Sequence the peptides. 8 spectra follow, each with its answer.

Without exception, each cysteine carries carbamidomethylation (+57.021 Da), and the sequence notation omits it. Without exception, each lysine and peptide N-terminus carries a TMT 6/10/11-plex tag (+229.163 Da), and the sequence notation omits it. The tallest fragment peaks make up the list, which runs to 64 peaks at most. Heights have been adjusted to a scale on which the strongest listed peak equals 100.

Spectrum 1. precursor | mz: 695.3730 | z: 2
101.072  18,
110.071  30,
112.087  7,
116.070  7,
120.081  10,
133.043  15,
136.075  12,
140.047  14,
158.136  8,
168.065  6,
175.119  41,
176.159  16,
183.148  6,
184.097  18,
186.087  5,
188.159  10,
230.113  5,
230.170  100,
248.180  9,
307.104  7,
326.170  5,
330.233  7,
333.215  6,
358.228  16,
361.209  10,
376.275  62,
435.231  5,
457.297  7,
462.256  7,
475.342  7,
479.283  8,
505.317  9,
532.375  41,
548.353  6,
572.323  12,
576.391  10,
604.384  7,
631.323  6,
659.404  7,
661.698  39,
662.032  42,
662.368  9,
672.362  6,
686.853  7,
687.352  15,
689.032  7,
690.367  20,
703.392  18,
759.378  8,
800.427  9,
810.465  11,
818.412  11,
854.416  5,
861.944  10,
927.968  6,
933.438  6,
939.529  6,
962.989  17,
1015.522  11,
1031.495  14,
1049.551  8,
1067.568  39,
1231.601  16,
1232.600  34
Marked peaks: y1+ 175.119, y6+ 703.392, y7+ 818.412, y8+ 933.438, b1+ 358.228, b2+ 457.297, b3+ 572.323, b4+ 687.352, b5+ 800.427, b7+ 1031.495, a1+ 330.233, precursor-NH3++ 686.853, imm Q 101.072, imm R-NH3 112.087, imm C(cam) 133.043, intact tag 230.170
Best hit: QVDDICAIAR [0.99]

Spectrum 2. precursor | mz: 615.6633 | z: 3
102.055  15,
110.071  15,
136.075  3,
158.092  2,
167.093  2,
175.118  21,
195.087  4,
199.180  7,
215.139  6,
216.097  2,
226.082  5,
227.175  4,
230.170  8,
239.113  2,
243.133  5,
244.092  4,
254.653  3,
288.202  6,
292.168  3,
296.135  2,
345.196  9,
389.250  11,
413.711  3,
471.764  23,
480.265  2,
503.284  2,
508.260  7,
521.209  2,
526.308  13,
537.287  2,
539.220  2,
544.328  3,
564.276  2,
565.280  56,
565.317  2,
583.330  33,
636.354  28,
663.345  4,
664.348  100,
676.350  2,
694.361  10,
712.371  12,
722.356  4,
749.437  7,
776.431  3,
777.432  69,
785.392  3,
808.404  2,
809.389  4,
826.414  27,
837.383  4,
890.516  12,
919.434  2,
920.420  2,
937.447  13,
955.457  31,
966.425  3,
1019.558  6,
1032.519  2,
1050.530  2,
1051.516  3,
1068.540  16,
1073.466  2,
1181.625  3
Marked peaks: y1+ 175.118, y2+ 288.202, y3+ 389.250, y4+ 526.308, y5+ 583.330, y5++ 292.168, y6+ 712.371, y7+ 826.414, y7++ 413.711, y8+ 955.457, y9+ 1068.540, y10+ 1181.625, b1+ 345.196, b2+ 508.260, b3+ 565.280, b4+ 664.348, b5+ 777.432, b6+ 890.516, b7+ 1019.558, y1-NH3+ 158.092, y4-H2O++ 254.653, y5-H2O+ 565.317, y6-H2O+ 694.361, y7-H2O+ 808.404, y7-NH3+ 809.389, y8-H2O+ 937.447, y9-H2O+ 1050.530, y9-NH3+ 1051.516, a2+ 480.265, a3+ 537.287, a4+ 636.354, a5+ 749.437, int GH-CO 167.093, int GH 195.087, int LL-CO 199.180, int TL 215.139, int EN-CO 216.097, int EN-H2O 226.082, int LL 227.175, int HT 239.113, int LE 243.133, int EN 244.092, int GHT 296.135, imm E 102.055, imm H 110.071, imm Y 136.075, intact tag 230.170
Best hit: DYGVLLENEGHTLR [0.99]

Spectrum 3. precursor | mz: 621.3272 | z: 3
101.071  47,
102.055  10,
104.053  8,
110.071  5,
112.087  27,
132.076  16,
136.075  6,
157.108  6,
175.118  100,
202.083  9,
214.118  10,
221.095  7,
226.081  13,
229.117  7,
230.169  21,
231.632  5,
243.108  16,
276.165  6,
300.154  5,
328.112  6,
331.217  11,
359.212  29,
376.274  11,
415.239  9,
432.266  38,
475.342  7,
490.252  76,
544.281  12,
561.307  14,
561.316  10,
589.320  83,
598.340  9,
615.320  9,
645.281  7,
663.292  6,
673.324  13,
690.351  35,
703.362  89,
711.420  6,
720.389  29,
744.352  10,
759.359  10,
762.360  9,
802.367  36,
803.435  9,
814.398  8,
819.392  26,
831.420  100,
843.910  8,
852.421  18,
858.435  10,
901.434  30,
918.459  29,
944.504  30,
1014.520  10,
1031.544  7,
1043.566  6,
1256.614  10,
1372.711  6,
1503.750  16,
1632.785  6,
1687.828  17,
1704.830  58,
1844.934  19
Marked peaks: y1+ 175.118, y2+ 331.217, y3+ 432.266, y4+ 561.307, y5+ 690.351, y6+ 819.392, y7+ 918.459, y8+ 1031.544, y11+ 1372.711, y12+ 1503.750, b1+ 359.212, b2+ 490.252, b3+ 589.320, b4+ 703.362, b5+ 831.420, b6+ 944.504, b7+ 1043.566, y1-H2O+ 157.108, y3-NH3+ 415.239, y4-NH3+ 544.281, y5-NH3+ 673.324, y6-NH3+ 802.367, y7-NH3+ 901.434, y8-NH3+ 1014.520, y10-NH3+ 1256.614, b5-NH3+ 814.398, precursor-H2O+++ 615.320, int VN 214.118, int VE 229.117, int NQ 243.108, imm Q 101.071, imm E 102.055, imm M 104.053, imm R-NH3 112.087, intact tag 230.169
Best hit: EMVNQLVEEETRR [0.99]

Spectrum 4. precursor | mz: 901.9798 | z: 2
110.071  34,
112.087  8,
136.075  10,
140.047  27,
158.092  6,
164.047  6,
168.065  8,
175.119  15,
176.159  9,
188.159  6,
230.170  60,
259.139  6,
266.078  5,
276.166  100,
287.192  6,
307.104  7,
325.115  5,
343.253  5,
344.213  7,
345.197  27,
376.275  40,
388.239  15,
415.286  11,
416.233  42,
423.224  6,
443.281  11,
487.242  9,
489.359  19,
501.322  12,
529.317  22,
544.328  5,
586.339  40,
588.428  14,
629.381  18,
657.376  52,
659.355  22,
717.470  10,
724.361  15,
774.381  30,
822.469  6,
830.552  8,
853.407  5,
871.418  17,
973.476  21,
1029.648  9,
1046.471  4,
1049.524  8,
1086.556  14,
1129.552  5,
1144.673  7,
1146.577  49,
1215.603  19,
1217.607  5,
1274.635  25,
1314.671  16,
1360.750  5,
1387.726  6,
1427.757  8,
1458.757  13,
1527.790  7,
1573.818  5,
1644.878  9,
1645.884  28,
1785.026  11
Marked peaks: y1+ 175.119, y2+ 276.166, y6+ 724.361, y7+ 853.407, y9+ 1049.524, y10+ 1146.577, y11+ 1217.607, y12+ 1274.635, y13+ 1387.726, y14+ 1458.757, b1+ 345.197, b2+ 416.233, b3+ 529.317, b4+ 586.339, b5+ 657.376, b13+ 1527.790, y1-NH3+ 158.092, y2-NH3+ 259.139, y10-NH3+ 1129.552, a2+ 388.239, a3+ 501.322, a5+ 629.381, int PPVE 423.224, imm R-NH3 112.087, imm Y 136.075, intact tag 230.170
Best hit: DAIGAPPVEGLYDTR [0.99]

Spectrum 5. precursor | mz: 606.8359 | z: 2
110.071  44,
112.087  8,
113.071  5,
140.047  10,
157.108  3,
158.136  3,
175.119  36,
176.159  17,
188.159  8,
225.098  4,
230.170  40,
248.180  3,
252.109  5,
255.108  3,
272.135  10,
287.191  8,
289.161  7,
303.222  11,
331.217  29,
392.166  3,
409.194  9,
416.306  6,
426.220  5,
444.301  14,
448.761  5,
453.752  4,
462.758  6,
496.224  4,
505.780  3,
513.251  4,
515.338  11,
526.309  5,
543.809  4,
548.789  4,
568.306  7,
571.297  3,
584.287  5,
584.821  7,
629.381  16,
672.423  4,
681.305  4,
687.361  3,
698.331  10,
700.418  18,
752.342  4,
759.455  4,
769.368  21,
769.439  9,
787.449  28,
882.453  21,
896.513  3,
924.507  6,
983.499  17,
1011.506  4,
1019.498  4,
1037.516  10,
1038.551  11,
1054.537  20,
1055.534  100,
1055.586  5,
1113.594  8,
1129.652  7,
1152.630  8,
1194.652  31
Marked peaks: y1+ 175.119, y2+ 289.161, y3+ 426.220, y4+ 513.251, y5+ 584.287, y6+ 698.331, y7+ 769.368, y8+ 882.453, b1+ 331.217, b2+ 444.301, b3+ 515.338, b4+ 629.381, b5+ 700.418, b6+ 787.449, b7+ 924.507, b7++ 462.758, b8+ 1038.551, y1-H2O+ 157.108, y2-NH3+ 272.135, y3-NH3+ 409.194, y4-NH3+ 496.224, y6-NH3+ 681.305, y7-NH3+ 752.342, b6-H2O+ 769.439, b7-H2O++ 453.752, a1+ 303.222, a2+ 416.306, a5+ 672.423, a6+ 759.455, a7+ 896.513, int SH 225.098, int HN 252.109, imm H 110.071, imm R-NH3 112.087, intact tag 230.170
Best hit: TIANASHNR [0.99]

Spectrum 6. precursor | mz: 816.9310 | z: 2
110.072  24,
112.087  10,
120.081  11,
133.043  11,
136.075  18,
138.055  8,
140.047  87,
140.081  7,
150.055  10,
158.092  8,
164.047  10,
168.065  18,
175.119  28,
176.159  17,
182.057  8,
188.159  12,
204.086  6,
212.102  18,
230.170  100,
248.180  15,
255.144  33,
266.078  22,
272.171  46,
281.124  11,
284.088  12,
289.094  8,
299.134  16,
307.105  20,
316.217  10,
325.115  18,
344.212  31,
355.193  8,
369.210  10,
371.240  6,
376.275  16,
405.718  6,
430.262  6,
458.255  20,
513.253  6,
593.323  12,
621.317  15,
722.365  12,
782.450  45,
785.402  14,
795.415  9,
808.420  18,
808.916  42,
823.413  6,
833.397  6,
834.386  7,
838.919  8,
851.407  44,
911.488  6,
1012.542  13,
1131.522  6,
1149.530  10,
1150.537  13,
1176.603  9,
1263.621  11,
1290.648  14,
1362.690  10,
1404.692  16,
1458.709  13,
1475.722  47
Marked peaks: y1+ 175.119, y2+ 272.171, y3+ 371.240, y7+ 782.450, y8+ 911.488, y9+ 1012.542, b1+ 344.212, b2+ 458.255, b3+ 621.317, b4+ 722.365, b5+ 851.407, b8+ 1149.530, y1-NH3+ 158.092, y2-NH3+ 255.144, b5-H2O+ 833.397, b5-NH3+ 834.386, b8-H2O+ 1131.522, a1+ 316.217, a2+ 430.262, a3+ 593.323, a5+ 823.413, precursor-NH3++ 808.420, int PNS-H2O 281.124, int PNS 299.134, imm R-NH3 112.087, imm Y 136.075, intact tag 230.170, b8+ 13C 1150.537
Best hit: NNYTEPNSLVPR [0.99]

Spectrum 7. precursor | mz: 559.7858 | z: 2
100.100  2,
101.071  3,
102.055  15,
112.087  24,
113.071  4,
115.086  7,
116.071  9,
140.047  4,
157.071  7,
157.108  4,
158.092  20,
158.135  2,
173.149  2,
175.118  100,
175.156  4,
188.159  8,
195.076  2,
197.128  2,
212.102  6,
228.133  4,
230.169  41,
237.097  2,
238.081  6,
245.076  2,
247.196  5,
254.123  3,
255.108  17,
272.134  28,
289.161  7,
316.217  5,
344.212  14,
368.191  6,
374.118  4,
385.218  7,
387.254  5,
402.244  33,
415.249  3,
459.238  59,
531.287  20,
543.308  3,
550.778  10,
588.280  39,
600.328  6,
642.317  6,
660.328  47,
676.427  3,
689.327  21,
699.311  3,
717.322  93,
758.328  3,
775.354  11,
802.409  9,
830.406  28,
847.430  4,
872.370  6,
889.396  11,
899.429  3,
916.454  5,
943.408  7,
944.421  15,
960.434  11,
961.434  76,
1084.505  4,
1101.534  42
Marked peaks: y1+ 175.118, y2+ 289.161, y3+ 402.244, y4+ 531.287, y5+ 660.328, y6+ 775.354, b1+ 344.212, b2+ 459.238, b3+ 588.280, b4+ 717.322, b5+ 830.406, y1-H2O+ 157.108, y1-NH3+ 158.092, y2-NH3+ 272.134, y3-NH3+ 385.218, y5-H2O+ 642.317, y6-NH3+ 758.328, b4-H2O+ 699.311, a1+ 316.217, a4+ 689.327, a5+ 802.409, precursor-H2O++ 550.778, int LN 228.133, int DE 245.076, int DEE 374.118, imm E 102.055, imm R-NH3 112.087, intact tag 230.169
Best hit: NDEELNR [0.99]

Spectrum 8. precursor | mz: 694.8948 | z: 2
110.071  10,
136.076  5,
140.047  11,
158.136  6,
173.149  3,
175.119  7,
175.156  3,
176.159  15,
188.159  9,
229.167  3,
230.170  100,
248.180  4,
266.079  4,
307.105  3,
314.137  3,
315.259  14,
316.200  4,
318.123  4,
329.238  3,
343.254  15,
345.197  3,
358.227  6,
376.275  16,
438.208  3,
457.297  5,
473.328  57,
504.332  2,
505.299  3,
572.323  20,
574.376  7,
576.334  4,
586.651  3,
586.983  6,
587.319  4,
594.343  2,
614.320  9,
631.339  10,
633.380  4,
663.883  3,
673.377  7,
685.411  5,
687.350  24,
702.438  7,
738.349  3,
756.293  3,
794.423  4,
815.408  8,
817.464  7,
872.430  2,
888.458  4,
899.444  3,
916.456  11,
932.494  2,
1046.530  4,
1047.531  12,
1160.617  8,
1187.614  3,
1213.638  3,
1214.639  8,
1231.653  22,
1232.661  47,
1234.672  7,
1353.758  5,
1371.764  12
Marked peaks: y1+ 376.275, y2+ 473.328, y3+ 574.376, y4+ 702.438, y5+ 817.464, y6+ 932.494, y7+ 1046.530, b1+ 343.254, b2+ 457.297, b3+ 572.323, b4+ 687.350, b5+ 815.408, b6+ 916.456, y4-NH3+ 685.411, a1+ 315.259, a6+ 888.458, intact tag 230.170
Best hit: INDDQTPK [0.99]

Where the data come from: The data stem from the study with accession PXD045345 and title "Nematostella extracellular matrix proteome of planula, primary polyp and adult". In terms of species, the sample is from Nematostella vectensis. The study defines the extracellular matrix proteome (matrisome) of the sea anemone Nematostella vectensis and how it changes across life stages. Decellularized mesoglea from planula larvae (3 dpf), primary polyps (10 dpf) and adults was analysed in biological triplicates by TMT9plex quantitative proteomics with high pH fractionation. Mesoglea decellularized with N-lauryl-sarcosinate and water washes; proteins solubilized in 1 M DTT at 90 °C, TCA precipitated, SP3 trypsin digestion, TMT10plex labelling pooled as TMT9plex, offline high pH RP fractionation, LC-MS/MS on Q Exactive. Peptides were generated by digestion with trypsin. MS/MS acquired on Q Exactive.